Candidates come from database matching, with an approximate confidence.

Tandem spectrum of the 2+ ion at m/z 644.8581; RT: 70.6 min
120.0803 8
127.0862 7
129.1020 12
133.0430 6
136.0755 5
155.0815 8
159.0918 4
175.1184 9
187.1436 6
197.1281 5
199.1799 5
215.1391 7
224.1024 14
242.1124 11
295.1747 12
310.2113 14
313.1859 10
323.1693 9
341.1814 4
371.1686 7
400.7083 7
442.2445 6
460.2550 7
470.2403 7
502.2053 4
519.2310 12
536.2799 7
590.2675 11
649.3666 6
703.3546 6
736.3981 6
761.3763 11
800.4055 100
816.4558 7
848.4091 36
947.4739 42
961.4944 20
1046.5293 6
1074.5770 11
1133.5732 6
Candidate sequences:
#1 LTLLSSELEQR | 99%
Modified residues: none | Precursor mass error: -1.4 ppm | Intensity explained: 25% | Bond coverage: 5 of 10 | Organism: Homo sapiens | Neutral mass: 1287.702 Da
Annotation:
* 175.1184 = y1
* 187.1436 = a2
* 197.1281 = b2-H2O
* 215.1391 = b2
* 310.2113 = b3-H2O
* 761.3763 = y6
* 848.4091 = y7
* 961.4944 = y8
* 1074.5770 = y9
Likely interfering peptide: GPSVFPLAPC(cam)SR (2+), giving b2 155.0815, b3 242.1124, b4 341.1814, y4 519.2310, y5 590.2675, y6 703.3546, y7 800.4055, y8 947.4739, y10 1133.5732

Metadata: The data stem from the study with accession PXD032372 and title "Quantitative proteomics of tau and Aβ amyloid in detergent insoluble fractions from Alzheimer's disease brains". The sample comes from Homo sapiens. Sample conditions: material: frontal cortex; clinical group: Alzheimer's disease. Proteins were digested with trypsin. Run on Orbitrap Eclipse, fragmented with HCD.